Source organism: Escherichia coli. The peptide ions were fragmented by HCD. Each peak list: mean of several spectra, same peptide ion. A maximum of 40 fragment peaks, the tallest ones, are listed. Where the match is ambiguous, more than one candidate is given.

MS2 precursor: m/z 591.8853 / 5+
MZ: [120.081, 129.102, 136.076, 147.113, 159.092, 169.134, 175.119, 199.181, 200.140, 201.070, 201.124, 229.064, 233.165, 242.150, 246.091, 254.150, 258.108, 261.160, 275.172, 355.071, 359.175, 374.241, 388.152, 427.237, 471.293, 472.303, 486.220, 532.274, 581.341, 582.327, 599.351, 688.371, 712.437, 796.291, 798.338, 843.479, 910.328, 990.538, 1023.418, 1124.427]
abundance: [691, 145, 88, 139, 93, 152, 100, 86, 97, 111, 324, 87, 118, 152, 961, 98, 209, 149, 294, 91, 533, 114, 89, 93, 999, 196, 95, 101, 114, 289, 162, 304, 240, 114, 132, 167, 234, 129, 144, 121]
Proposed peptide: MNIIN(+0.98)GGEHADNNVDIQEFMIQPVGAK
Confidence in the match: 0.60
Competing matches: MNIINGGEHADNN(+0.98)VDIQEFMIQPVGAK (0.15); MNIINGGEHADN(+0.98)NVDIQEFMIQPVGAK (0.15)
Taxon: Escherichia coli
What each peak is for the leading candidate:
y1+ +K	147.113
y3+ +GA	275.172
y4+ +V	374.241
y5+ +P	471.293
y6+ +Q	599.351
y7+ +I	712.437
y8+ +M	843.479
y9+ +F	990.538
b2+ +MN	246.091
b3+ +I	359.175
b15++	798.338
y1-H2O+	129.102
y2-H2O+	200.140
y2-NH3+	201.124
y6-NH3+	582.327
b2-NH3+	229.064
internal IQ	242.150
internal PVG	254.150
internal QE	258.108
internal DIQE	486.220
immonium F	120.081
y5+ iso1	472.303